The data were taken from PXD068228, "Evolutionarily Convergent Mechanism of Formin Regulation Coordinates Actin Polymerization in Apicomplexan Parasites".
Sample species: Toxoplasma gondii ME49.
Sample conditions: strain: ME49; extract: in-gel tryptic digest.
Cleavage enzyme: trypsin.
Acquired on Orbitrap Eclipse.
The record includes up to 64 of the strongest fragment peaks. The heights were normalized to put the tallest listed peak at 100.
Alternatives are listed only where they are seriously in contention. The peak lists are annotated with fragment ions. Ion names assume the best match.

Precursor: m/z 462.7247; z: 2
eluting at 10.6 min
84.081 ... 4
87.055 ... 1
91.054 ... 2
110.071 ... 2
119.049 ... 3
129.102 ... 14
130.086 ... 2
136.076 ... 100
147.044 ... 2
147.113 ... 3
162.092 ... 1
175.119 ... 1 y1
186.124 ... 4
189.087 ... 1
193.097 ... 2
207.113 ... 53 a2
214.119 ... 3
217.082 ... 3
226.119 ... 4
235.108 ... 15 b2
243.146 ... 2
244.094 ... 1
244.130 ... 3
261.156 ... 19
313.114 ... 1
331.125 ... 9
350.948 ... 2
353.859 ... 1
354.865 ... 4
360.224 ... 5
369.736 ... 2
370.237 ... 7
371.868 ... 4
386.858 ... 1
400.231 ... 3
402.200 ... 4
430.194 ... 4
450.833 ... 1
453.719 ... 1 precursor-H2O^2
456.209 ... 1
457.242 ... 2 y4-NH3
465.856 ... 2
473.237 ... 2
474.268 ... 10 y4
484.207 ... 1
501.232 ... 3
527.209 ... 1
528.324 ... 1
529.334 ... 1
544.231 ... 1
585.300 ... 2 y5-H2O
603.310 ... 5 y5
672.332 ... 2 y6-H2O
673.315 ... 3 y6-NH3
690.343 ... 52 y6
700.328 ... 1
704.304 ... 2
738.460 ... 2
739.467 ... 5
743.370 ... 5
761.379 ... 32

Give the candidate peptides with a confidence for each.
* FSSELADR, probability 0.98